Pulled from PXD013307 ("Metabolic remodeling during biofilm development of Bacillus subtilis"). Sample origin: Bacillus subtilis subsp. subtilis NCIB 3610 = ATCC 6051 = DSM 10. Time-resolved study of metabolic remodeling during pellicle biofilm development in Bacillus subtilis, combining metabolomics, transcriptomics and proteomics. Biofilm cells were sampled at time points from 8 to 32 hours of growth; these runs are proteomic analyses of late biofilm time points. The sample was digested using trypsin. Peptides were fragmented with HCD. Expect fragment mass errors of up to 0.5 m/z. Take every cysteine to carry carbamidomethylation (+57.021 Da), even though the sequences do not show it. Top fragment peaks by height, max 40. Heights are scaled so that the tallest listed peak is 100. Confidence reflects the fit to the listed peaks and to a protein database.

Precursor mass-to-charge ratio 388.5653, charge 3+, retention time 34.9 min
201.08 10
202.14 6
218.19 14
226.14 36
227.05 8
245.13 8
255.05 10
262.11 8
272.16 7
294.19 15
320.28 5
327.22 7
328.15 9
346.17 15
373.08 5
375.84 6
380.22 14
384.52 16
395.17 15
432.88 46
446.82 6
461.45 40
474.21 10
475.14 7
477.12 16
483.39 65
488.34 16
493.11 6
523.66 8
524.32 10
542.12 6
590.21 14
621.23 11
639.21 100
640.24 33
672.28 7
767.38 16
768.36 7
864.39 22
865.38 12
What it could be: {"VVTPKPFTFK": 0.99}
PTMs: none
Precursor mass error: -0.8 ppm
Intensity explained: 56%
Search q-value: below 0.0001
From protein: Carboxylesterase (est, O32232)
Residues: 3-12
Species: Bacillus subtilis
Measured neutral mass: 1162.674 Da
Annotation:
201.08 10 ?
202.14 6 ?
218.19 14 ?
226.14 36 ?
227.05 8 ?
245.13 8 ?
255.05 10 ?
262.11 8 ?
272.16 7 a3
294.19 15 y2
320.28 5 y5++
327.22 7 ?
328.15 9 ?
346.17 15 ?
373.08 5 ?
375.84 6 ?
380.22 14 ?
384.52 16 y6++
395.17 15 y3
432.88 46 y7++
446.82 6 ?
461.45 40 ?
474.21 10 y8-H2O++
475.14 7 ?
477.12 16 ?
483.39 65 y8++
488.34 16 ?
493.11 6 ?
523.66 8 ?
524.32 10 ?
542.12 6 y4
590.21 14 ?
621.23 11 ?
639.21 100 y5
640.24 33 y5 13C
672.28 7 ?
767.38 16 y6
768.36 7 y6 13C
864.39 22 y7
865.38 12 y7 13C